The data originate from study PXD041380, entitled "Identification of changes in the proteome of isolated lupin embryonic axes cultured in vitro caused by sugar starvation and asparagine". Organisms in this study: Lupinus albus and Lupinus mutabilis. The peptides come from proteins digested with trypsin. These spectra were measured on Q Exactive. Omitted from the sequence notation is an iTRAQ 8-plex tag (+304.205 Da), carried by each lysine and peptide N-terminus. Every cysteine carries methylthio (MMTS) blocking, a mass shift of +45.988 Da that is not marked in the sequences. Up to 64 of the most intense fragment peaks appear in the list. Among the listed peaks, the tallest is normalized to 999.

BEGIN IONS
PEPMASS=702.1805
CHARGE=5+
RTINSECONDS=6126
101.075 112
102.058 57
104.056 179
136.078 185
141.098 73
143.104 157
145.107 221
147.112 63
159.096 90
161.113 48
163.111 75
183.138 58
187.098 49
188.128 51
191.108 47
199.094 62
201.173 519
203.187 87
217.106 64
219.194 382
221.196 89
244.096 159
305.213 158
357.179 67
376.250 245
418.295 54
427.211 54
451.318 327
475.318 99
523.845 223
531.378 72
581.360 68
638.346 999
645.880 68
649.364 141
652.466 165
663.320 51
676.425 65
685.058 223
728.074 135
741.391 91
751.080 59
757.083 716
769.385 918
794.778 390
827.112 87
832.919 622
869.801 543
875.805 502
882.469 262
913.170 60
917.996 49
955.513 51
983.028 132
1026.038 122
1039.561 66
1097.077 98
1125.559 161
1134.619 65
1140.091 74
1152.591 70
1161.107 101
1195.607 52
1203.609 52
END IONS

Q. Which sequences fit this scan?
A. {"AFDMIQDISESENKEDYKK": "99%"}

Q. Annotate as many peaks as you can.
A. 136.078 -> immonium Y, 305.213 -> intact tag, 357.179 -> int IQD, 376.250 -> b1, 451.318 -> y1, 523.845 -> y3++, 581.360 -> y4++, 638.346 -> b3, 645.880 -> y5++, 685.058 -> y9+++, 728.074 -> y10+++, 741.391 -> a4, 757.083 -> y11+++, 769.385 -> b4, 794.778 -> y12+++, 875.805 -> y14+++, 882.469 -> b5, 1125.559 -> b7

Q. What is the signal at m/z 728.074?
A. The annotation at m/z 728.074 is y10+++, which stands for the last 10 residues (ESENKEDYKK), charge 3+.

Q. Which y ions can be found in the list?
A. y1, y3, y4, y5, y9, y10, y11, y12 and y14.

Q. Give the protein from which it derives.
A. Putative Heat shock protein Hsp90 family (Lalb_Chr17g0341581, A0A6A4NTW0, Lupinus albus), residues 470 to 488 (not unique: other genes encoding it, 2).

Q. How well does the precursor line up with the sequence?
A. Error -0.7 ppm vs. calculated m/z 702.1810.